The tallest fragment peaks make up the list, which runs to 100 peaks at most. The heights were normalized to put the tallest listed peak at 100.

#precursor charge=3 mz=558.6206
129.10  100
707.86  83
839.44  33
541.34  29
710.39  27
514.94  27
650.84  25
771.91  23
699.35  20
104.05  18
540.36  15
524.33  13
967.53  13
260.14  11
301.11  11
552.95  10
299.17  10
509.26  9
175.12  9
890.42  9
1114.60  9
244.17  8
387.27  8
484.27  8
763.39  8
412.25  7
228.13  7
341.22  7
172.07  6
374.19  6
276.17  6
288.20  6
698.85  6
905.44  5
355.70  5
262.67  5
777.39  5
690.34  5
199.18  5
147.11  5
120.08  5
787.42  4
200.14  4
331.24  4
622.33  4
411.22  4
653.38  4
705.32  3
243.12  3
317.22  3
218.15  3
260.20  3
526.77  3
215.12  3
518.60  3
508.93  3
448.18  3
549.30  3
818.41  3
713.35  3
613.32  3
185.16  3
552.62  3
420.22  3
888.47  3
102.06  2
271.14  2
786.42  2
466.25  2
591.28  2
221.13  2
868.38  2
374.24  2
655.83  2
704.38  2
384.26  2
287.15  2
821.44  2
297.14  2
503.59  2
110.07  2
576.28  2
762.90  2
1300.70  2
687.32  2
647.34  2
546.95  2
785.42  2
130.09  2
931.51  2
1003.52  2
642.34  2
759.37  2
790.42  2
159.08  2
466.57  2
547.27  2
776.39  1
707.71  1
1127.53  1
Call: MKNGEFKEGEHVLR
Certainty: 0.99
Modifications: none; Share of listed intensity explained: 56%; Precursor neutral mass: 1672.840 Da
Peaks accounted for: y1 +R 175.12, y2 +L 288.20, y3 +V 387.27, y4 +H 524.33, y4++ 262.67, y5 +E 653.38, y6 +G 710.39, y6++ 355.70, y7 +E 839.44, y7++ 420.22, y8 +K 967.53, y8++ 484.27, y9 +F 1114.60, y10++ +E 622.33, y11++ +G 650.84, y12++ +N 707.86, y13++ +K 771.91, y13+++ 514.94, b2 +MK 260.14, b3 +N 374.19, y7-H2O 821.44, y7-H2O++ 411.22, y10-H2O++ 613.32, y12-H2O++ 698.85, y12-NH3++ 699.35, y13-H2O++ 762.90, y13-NH3++ 763.39, b2-NH3 243.12, prec-H2O+++ 552.62, prec-NH3+++ 552.95, int(NG) 172.07, int(FK) 276.17, int(NGE) 301.11, int(NGEF) 448.18, imm(E) 102.06, imm(M) 104.05, imm(H) 110.07, imm(F) 120.08

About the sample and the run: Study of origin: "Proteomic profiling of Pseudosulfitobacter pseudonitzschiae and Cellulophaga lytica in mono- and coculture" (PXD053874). The study's record names Cellulophaga lytica and Pseudosulfitobacter pseudonitzschiae. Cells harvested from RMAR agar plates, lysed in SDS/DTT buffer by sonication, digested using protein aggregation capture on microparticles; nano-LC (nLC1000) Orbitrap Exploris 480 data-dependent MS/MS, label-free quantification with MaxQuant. Conditions of this sample: material: cells from agar colonies; medium: RMAR agar (1.2% agar). Cleavage enzyme: trypsin. For these measurements the instrument was Orbitrap Exploris 480 and fragmentation was done by HCD.